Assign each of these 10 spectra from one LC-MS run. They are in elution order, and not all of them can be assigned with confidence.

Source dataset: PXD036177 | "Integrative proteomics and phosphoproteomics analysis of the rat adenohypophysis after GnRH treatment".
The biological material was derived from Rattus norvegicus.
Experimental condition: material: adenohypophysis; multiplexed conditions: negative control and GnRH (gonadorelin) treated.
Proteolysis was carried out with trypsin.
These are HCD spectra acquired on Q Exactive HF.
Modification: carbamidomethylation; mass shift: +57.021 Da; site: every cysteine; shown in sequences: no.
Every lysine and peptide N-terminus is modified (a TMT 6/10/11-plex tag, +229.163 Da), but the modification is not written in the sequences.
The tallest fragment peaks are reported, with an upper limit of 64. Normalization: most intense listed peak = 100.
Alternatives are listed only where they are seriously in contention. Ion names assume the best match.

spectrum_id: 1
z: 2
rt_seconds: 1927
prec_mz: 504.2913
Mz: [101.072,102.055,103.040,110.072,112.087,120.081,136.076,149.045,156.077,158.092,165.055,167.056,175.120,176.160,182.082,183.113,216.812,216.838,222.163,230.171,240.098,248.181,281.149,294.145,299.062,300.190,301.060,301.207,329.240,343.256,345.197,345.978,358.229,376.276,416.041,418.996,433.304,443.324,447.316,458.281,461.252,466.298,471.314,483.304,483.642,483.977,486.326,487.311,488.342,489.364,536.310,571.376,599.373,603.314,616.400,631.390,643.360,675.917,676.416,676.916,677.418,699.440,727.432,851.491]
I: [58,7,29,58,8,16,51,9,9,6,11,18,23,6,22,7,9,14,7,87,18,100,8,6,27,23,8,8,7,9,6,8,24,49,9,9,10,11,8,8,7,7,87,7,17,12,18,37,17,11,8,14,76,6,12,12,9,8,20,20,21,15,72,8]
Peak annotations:
182.082	y1 +Y
281.149	y2 +V
301.207	b1 +A
358.229	b2 +G
471.314	b3 +I
599.373	b4 +Q
727.432	b5 +Q
571.376	a4
699.440	a5
101.072	Q immonium
136.076	Y immonium
230.171	tag ion
Match: AGIQQVY
Certainty: 0.98
Other possibilities: none found

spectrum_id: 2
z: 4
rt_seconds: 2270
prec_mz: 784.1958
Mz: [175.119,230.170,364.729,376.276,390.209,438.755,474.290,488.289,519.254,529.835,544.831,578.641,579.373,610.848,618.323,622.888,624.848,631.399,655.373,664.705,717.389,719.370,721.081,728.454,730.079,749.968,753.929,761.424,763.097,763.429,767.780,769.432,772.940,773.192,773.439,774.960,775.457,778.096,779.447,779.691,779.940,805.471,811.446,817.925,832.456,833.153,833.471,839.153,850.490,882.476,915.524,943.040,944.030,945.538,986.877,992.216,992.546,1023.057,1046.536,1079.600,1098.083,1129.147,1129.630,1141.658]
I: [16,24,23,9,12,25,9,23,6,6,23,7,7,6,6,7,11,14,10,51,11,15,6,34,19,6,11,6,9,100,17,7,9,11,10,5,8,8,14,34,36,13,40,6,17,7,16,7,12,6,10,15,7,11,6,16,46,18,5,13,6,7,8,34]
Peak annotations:
175.119	y1 +R
390.209	y3 +QS
519.254	y4 +E
618.323	y5 +V
719.370	y6 +T
832.456	y7 +L
945.538	y8 +I
1141.658	y10 +PV
749.968	y11^2+ +K
943.040	y15^2+
1023.057	y16^2+ +C
1079.600	y17^2+ +L
438.755	b3^2+ +KCE
488.289	b4^2+ +V
544.831	b5^2+ +L
624.848	b6^2+ +C
717.389	b8^2+ +GQ
817.925	b10^2+ +SN
664.705	b11^3+ +K
730.079	b13^3+ +PV
767.780	b14^3+ +I
805.471	b15^3+ +L
839.153	b16^3+ +T
986.877	b20^3+
779.447	parent-H2O^4+
779.691	parent-NH3^4+
230.170	tag ion
779.940	parent-NH3^4+ M+1
Match: KCEVLCGQSNKPVILTVEQSR selected as M+1
Certainty: 0.99
Other possibilities: none found

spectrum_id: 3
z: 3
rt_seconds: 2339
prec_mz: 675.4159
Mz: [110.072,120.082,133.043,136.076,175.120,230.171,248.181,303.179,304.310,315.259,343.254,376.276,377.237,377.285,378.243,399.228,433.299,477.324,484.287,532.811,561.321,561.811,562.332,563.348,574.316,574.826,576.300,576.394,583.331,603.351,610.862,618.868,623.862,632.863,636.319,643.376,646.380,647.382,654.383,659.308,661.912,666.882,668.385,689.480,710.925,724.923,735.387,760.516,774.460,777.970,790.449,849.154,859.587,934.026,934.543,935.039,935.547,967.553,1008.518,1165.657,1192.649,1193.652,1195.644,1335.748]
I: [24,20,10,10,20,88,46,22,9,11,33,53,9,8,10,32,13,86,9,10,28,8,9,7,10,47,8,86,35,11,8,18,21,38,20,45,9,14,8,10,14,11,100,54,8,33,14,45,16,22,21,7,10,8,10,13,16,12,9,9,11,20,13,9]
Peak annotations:
376.276	y1 +K
477.324	y2 +T
576.394	y3 +V
689.480	y4 +I
760.516	y5 +A
859.587	y6 +V
399.228	b5^2+
967.553	b7 +LG
484.287	b7^2+
532.811	b8^2+ +P
1165.657	b9 +T
583.331	b9^2+
632.863	b10^2+ +V
1335.748	b11 +A
668.385	b11^2+
724.923	b12^2+ +I
774.460	b13^2+ +V
574.826	b9-NH3^2+
623.862	b10-H2O^2+
230.171	tag ion
Match: ARPQDLGPTVAIVTK
Certainty: 0.99
Other possibilities: none found

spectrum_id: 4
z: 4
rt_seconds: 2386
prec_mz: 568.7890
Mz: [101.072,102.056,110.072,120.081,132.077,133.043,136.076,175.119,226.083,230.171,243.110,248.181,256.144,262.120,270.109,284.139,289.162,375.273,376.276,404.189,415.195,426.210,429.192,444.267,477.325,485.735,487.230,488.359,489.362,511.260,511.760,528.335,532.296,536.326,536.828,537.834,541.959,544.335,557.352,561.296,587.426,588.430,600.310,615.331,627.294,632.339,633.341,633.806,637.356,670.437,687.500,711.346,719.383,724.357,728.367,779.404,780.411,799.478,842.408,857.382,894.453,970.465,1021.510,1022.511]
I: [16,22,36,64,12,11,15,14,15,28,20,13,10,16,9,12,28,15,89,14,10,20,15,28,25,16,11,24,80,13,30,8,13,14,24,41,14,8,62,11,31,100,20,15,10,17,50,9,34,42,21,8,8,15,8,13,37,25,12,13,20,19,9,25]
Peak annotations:
376.276	y1 +K
477.325	y2 +T
637.356	y3 +C
857.382	b6
429.192	b6^2+
970.465	b7 +L
485.735	b7^2+
102.056	E immonium
110.072	H immonium
133.043	C(cam) immonium
230.171	tag ion
Match: SGCEGHLPWPN[Deamidated]GICTK
Certainty: 0.55
Other possibilities: none found

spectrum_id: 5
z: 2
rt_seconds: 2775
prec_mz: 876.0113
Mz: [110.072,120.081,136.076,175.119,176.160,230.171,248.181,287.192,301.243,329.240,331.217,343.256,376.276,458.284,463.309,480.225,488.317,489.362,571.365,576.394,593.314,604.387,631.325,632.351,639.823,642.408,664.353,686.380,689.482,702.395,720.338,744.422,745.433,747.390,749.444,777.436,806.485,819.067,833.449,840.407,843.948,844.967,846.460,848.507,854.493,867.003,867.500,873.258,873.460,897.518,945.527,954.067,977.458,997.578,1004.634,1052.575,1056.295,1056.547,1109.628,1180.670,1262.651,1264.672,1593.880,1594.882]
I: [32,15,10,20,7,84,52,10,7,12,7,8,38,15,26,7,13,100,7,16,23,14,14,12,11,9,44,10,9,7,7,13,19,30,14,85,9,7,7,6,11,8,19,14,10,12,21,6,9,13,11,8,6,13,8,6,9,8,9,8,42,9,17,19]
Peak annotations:
376.276	y1 +K
489.362	y2 +L
604.387	y3 +N[Deamidated]
806.485	y5 +TT
287.192	b1 +G
747.390	b5
846.460	b6 +V
945.527	b7 +V
1262.651	b10 +TTN[Deamidated]
867.003	parent-H2O^2+
867.500	parent-NH3^2+
120.081	F immonium
230.171	tag ion
Match: GPFTDVVTTN[Deamidated]LK
Certainty: 0.90
Other possibilities: none found

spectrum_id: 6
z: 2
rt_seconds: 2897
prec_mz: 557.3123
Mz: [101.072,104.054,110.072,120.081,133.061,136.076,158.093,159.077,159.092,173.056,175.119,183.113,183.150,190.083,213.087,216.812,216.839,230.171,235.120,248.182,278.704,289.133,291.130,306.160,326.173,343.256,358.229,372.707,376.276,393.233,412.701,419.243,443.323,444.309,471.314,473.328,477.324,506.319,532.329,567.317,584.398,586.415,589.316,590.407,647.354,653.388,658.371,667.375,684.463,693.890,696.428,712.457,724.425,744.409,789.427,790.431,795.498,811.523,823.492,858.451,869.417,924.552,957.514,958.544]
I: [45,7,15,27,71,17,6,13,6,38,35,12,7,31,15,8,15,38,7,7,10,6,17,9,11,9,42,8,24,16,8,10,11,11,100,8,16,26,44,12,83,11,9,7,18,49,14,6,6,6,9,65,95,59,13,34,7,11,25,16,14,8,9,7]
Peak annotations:
133.061	y1 +N
190.083	y2 +G
291.130	y3 +T
393.233	b1 +Y
506.319	b2 +L
653.388	b3 +F
724.425	b4 +A
823.492	b5 +V
173.056	y2-NH3
696.428	a4
795.498	a5
120.081	F immonium
136.076	Y immonium
230.171	tag ion
Match: YLFAVTGN
Certainty: 0.99
Other possibilities: none found

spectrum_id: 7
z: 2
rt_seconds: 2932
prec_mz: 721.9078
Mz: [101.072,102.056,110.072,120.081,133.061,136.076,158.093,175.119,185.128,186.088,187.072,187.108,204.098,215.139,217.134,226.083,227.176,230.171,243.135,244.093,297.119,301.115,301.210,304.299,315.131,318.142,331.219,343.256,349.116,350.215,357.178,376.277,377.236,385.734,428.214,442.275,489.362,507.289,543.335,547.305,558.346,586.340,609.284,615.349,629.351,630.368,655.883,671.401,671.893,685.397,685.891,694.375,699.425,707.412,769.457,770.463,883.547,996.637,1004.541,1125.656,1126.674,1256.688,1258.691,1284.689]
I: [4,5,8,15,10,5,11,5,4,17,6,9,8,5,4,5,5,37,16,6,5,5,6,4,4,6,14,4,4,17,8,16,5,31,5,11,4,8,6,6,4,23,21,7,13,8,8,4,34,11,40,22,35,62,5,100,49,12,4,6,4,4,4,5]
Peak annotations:
133.061	y1 +N
204.098	y2 +A
318.142	y3 +N
331.219	b1 +T
586.340	b4 +PSA
699.425	b5 +L
770.463	b6 +A
883.547	b7 +I
996.637	b8 +L
186.088	y2-H2O
187.072	y2-NH3
301.115	y3-NH3
558.346	a4
297.119	int(ENA-H2O)
315.131	int(ENA)
357.178	int(LEN)
428.214	int(LENA)
102.056	E immonium
230.171	tag ion
Match: TPSALAILENAN
Certainty: 0.99
Other possibilities: none found

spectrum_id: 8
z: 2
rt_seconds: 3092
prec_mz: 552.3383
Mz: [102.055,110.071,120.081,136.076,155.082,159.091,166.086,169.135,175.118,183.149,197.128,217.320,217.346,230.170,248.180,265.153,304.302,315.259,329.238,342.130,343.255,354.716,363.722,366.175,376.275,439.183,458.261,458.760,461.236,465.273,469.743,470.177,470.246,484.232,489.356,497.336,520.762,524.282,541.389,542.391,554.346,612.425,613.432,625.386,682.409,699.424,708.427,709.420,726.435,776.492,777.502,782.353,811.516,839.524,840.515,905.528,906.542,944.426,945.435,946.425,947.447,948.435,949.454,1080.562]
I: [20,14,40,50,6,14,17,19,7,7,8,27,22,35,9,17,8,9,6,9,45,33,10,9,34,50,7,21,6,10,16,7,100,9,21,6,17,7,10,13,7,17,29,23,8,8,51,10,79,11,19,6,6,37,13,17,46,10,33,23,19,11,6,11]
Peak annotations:
166.086	y1 +F
265.153	y2 +V
343.255	b1 +I
497.336	b3 +PG
554.346	b4 +G
625.386	b5 +A
726.435	b6 +T
839.524	b7 +L
708.427	b6-H2O
315.259	a1
120.081	F immonium
230.170	tag ion
Match: IPGGATLVF
Certainty: 0.99
Other possibilities: none found

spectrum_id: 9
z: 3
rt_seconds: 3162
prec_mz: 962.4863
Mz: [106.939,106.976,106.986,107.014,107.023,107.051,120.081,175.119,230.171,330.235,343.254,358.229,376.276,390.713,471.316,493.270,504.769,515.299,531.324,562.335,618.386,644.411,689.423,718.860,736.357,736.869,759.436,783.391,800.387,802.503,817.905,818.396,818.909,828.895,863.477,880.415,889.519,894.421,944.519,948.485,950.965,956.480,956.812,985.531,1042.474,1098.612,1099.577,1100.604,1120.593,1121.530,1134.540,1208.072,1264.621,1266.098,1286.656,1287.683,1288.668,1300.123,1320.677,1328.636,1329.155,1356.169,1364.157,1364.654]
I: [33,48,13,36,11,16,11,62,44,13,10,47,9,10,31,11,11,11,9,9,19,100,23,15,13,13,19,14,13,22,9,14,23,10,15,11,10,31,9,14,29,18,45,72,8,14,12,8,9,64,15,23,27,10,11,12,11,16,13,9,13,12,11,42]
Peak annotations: nothing assigned
Match: none found

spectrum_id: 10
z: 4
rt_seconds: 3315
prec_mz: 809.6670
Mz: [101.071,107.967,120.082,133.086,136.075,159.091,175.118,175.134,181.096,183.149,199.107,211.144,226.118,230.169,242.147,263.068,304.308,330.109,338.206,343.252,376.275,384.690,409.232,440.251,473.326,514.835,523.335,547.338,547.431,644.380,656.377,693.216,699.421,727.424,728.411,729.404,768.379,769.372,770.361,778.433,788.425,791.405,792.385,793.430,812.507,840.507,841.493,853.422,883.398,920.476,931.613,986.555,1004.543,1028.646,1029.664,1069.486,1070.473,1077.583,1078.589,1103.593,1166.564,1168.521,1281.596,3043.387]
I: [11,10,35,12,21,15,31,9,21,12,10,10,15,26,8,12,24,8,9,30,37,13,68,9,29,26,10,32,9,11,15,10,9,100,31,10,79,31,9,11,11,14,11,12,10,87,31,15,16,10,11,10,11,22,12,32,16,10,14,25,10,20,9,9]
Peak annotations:
175.118	y1 +R
409.232	y3 +PH
768.379	y6 +PFD
384.690	y6^2+
883.398	y7 +D
1069.486	y8 +W
343.252	b1 +L
656.377	b4 +PDT
727.424	b5 +A
840.507	b6 +L
699.421	a5
812.507	a6
242.147	int(AAV)
440.251	int(PTLQ)
101.071	Q immonium
120.082	F immonium
159.091	W immonium
230.169	tag ion
Match: LPDTALPTLQN[Deamidated]GAAVM[Oxidation]DLVWDPFDPHR
Certainty: 0.80
Other possibilities: LPDTALPTLQNGAAVM[Oxidation]DLVWDPFDPHR selected as M+1 - 0.05